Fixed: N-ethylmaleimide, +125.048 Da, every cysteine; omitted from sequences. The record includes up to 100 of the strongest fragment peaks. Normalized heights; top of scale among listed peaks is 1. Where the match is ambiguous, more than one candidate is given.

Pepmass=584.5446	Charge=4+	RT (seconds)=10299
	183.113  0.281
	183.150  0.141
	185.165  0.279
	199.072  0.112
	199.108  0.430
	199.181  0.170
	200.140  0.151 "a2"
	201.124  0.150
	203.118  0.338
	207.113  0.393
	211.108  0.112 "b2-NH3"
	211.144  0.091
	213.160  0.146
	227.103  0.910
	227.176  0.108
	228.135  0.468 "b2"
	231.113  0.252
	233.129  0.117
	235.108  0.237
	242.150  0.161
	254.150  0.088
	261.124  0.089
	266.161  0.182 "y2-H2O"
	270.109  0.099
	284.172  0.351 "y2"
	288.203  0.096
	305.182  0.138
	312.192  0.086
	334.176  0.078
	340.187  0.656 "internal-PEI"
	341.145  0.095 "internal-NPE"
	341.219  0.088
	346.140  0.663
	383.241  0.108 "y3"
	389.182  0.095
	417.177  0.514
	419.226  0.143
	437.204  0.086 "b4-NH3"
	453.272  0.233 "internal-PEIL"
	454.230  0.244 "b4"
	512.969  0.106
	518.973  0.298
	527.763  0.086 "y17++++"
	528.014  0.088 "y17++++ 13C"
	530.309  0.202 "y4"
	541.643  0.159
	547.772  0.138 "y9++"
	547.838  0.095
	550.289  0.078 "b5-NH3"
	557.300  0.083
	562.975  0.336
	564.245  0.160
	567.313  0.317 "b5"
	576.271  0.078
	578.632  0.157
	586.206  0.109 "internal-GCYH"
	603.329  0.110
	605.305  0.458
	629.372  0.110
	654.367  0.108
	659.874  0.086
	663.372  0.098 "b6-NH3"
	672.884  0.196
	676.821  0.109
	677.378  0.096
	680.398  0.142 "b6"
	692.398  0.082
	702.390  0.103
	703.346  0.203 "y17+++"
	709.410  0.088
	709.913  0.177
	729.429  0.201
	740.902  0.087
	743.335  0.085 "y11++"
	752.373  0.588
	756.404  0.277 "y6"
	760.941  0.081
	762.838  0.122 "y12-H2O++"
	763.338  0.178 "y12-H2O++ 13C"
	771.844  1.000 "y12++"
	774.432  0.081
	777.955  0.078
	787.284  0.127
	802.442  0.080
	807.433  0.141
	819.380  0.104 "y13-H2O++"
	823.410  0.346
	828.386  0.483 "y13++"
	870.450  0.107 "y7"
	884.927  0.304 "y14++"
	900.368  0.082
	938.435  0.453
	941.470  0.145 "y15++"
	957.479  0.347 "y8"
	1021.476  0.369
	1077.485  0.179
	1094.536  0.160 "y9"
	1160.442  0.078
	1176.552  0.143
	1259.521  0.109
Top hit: INPEILIGCYHSNPEFVHK (99%)
Modifications: only the fixed ones; Monoisotopic mass: 2334.1467 Da; Intensity explained: 37%; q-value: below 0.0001; Taxon: Drosophila melanogaster; Measured neutral mass: 2334.149 Da

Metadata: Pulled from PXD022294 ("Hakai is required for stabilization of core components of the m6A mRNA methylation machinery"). Species of origin: Drosophila melanogaster. Sample details: strain: S2R+; material: cells; genotype: control knockdown (lacZ dsRNA). Digestion was done with trypsin. Instrument: Q Exactive Plus, HCD.